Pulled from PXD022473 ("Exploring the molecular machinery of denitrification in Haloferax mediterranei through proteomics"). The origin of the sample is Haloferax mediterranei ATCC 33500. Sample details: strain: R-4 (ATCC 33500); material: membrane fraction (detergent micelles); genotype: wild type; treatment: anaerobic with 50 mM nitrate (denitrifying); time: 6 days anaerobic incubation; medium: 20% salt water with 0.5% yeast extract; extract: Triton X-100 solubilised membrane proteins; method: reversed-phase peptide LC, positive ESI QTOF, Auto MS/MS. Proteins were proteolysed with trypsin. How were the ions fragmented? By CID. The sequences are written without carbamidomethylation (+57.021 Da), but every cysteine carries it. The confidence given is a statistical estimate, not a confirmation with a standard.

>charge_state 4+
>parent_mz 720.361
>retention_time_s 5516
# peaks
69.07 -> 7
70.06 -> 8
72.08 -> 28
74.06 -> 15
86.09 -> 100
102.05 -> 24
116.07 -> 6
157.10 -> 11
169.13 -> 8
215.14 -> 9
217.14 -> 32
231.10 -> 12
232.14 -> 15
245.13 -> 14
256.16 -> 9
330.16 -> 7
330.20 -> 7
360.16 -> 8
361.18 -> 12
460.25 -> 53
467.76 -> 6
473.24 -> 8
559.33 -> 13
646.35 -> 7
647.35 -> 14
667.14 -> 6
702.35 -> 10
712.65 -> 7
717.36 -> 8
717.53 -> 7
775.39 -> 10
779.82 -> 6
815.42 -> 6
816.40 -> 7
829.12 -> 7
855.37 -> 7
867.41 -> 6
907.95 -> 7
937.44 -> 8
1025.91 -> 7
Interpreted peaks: {"y2 +GR": 232.14, "y3 +E": 361.18, "y4 +V": 460.25, "y6 +SV": 646.35, "y7 +E": 775.39, "b2 +IM": 245.13, "b4 +ID": 473.24, "b7 +LTQ": 815.42, "y15-H2O^2": 816.40, "y16-NH3^2": 867.41, "a2": 217.14, "internal LT": 215.14, "internal TE": 231.10, "internal DLT": 330.16, "internal MID": 360.16, "imm V": 72.08, "imm T": 74.06, "imm L/I": 86.09, "imm E": 102.05}
Assignment: IMIDLTQEAITGHTYDSLTESVVEGR
Estimated probability: 90%
Mods: none
Elemental formula: C123H200N32O45S
Calculated mass: 2877.4066 Da
Intensity explained: 69%
Bonds covered: 8 of 25
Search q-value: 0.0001
Protein match: Small ribosomal subunit protein eS1 (rps3AR, I3R3R3)
Protein's organism: Haloferax mediterranei